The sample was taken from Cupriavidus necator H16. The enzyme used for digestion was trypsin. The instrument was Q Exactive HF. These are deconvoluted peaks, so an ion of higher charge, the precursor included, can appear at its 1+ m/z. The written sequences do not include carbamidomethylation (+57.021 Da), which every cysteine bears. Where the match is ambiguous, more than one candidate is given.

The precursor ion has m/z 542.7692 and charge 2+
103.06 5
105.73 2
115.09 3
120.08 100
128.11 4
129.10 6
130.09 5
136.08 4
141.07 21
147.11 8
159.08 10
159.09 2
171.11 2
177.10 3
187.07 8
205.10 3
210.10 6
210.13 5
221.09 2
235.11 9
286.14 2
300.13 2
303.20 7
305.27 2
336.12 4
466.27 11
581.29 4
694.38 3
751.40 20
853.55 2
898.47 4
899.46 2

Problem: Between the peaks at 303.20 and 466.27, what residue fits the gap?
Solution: Spacing 163.07 -> tyrosine (Y), residue mass 163.06.

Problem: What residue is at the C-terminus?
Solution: Lysine (K)

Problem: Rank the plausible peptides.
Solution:
  ADFGLDYGVK | 99%

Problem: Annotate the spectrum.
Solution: 147.11 (y1), 303.20 (y3), 466.27 (y4), 581.29 (y5), 694.38 (y6), 751.40 (y7), 898.47 (y8), 187.07 (b2), 129.10 (y1-H2O), 130.09 (y1-NH3), 159.08 (a2), 171.11 (int. GL), 177.10 (int. FG-CO), 205.10 (int. FG), 221.09 (int. YG), 286.14 (int. GLD), 336.12 (int. DYG), 120.08 (imm(F)), 136.08 (imm(Y))